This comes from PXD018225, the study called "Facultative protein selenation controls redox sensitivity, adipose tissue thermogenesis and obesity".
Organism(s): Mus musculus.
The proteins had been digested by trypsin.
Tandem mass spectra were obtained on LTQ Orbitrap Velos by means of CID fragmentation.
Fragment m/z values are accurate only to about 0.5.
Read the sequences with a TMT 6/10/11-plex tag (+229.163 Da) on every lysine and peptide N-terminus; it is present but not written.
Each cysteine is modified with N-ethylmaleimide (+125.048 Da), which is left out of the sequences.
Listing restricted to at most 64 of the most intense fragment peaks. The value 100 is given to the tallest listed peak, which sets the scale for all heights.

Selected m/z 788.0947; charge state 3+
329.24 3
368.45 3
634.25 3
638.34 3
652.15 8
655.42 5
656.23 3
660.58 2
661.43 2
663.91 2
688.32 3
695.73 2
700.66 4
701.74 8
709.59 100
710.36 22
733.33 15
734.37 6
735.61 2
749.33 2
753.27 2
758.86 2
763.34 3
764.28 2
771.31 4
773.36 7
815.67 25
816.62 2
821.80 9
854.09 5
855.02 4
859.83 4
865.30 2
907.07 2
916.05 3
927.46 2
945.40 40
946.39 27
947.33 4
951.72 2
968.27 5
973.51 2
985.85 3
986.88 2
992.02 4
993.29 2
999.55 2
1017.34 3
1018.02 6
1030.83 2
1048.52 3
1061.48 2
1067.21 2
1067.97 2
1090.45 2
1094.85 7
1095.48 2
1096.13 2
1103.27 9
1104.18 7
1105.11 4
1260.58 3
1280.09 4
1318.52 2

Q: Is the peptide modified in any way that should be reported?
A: Negative.

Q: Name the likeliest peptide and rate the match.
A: {"VVARPPPVGAEDPDVTASAER": "99%"}

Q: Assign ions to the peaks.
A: 634.25 -> y6+, 733.33 -> y7+, 945.40 -> y9+, 1260.58 -> y12+, 968.27 -> y19++, 329.24 -> b1+, 655.42 -> b4+, 652.15 -> b11++, 709.59 -> b12++, 815.67 -> b14++, 927.46 -> y9-H2O+, 638.34 -> b4-NH3+, 946.39 -> y9+ isotope

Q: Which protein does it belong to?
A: Induced myeloid leukemia cell differentiation protein Mcl-1 homolog (Mcl1, P97287), residues 56 to 76.

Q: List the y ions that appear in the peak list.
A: y6, y7, y9, y12 and y19.